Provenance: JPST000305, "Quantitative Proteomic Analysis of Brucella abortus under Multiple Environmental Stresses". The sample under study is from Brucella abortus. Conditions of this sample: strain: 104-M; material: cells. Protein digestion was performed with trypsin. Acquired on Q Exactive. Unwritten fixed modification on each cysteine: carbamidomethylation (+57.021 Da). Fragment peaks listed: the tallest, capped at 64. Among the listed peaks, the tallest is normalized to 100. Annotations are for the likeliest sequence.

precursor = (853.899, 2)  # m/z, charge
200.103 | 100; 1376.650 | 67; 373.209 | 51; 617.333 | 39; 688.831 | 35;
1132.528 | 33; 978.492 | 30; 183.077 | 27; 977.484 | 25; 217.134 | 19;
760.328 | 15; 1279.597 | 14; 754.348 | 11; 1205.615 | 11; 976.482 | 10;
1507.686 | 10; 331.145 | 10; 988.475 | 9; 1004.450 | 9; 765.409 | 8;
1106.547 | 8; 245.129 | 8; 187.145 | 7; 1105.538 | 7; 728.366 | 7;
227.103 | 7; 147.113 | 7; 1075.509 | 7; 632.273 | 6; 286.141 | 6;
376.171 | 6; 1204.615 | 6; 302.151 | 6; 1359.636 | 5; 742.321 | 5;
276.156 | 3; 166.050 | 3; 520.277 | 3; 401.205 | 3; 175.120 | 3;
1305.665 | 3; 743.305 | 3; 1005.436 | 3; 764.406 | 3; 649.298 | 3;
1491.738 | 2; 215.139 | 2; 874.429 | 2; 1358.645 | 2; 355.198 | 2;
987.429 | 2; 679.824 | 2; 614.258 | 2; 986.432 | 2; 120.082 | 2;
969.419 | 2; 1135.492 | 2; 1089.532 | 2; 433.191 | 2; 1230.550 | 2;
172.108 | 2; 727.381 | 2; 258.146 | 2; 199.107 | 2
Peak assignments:
- immonium F, 120.082
- y1, 147.113
- a2, 172.108
- b2-NH3, 183.077
- int(PE-CO), 199.107
- b2, 200.103
- int(PF-CO), 217.134
- int(PE), 227.103
- int(PF), 245.129
- y2-H2O, 258.146
- y2, 276.156
- int(PFG), 302.151
- b3, 331.145
- y3-H2O, 355.198
- y3, 373.209
- int(MPF), 376.171
- int(MPFG), 433.191
- y4, 520.277
- y5, 617.333
- int(PFGSNE), 632.273
- y12-H2O++, 679.824
- y12++, 688.831
- y6-H2O, 727.381
- y6-NH3, 728.366
- y13++, 754.348
- y7, 874.429
- y8, 988.475
- y9, 1075.509
- y10, 1132.528
- y11, 1279.597
- y12-H2O, 1358.645
- y12-NH3, 1359.636
- y12, 1376.650
- y13, 1507.686
Peptide call: AQMPFGSNEQPFPEK (firm)
Modifications: none
Elemental formula: C76H111N19O24S
Matched intensity: 73%
Taxon: Brucella abortus
Measured neutral mass: 1705.783 Da